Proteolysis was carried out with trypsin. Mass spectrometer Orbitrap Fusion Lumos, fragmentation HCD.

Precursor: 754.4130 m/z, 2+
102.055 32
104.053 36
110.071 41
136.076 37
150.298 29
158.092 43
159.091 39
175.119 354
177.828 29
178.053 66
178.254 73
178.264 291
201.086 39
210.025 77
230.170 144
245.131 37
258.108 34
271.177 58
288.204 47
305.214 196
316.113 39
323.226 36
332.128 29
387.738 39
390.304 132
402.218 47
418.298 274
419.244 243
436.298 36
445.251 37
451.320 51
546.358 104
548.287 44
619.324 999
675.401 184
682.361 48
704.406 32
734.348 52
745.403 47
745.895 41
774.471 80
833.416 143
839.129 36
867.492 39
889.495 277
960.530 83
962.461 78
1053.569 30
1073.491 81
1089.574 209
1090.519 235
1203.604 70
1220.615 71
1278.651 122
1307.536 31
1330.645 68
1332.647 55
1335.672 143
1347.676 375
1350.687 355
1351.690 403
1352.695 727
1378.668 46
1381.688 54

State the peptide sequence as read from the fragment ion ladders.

The precursor ion at m/z 754.4130 carries charge 2+, so its neutral mass is 1506.811 Da.

Starting from water plus a proton (19.018), the y series reads from the C-terminus:
y1 175.119: +156.101 = R
y2 288.204: +113.085 = L/I
y3 419.244: +131.040 = M
y4 548.287: +129.043 = a gap consistent with E
y5 619.324: +71.037 = A
y6 734.348: +115.024 = D
y7 833.416: +99.068 = V
y8 962.461: +129.045 = E
y9 1090.519: +128.058 = Q
MH+ exceeds the last y ion by 417.30, corresponding to L/I with the terminal +304.21

Series: b; read from: N-terminus; start: a proton (1.007):
b1 418.298: +417.291 = L/I with the terminal +304.21
b2 546.358: +128.060 = Q
b3 675.401: +129.043 = E
b4 774.471: +99.070 = V
b5 889.495: +115.024 = D
b6 960.530: +71.035 = A
b7 1089.574: +129.044 = a gap consistent with E
b8 1220.615: +131.041 = M
End of the b ladder to MH+ - H2O: 269.19 = a mass that would fit L/I + R

From these steps alone: [+304.2071]-LQEVDA[129.044]MLR. Leu and Ile weigh the same, so both are written L.

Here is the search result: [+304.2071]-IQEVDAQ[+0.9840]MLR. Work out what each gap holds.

129.044 Da is Q[+0.9840], whose residues add up to 129.043.
Peptide mass: 1506.804 Da (calculated).

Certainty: 0.99
Ions assigned: 102.055 imm(E), 104.053 imm(M), 158.092 y1-17, 175.119 y1, 201.086 AQ[+0.9840] internal, 245.131 ML internal, 258.108 QE internal, 271.177 y2-17, 288.204 y2, 305.214 whole tag, 316.113 DAQ[+0.9840] internal, 332.128 AQ[+0.9840]M internal, 390.304 a1, 402.218 y3-17, 418.298 b1, 419.244 y3, 546.358 b2, 548.287 y4, 619.324 y5, 675.401 b3, 734.348 y6, 745.403 precursor-18^2, 745.895 precursor-17^2, 774.471 b4, 833.416 y7, 889.495 b5, 960.530 b6, 962.461 y8, 1073.491 y9-17, 1089.574 b7, 1090.519 y9, 1220.615 b8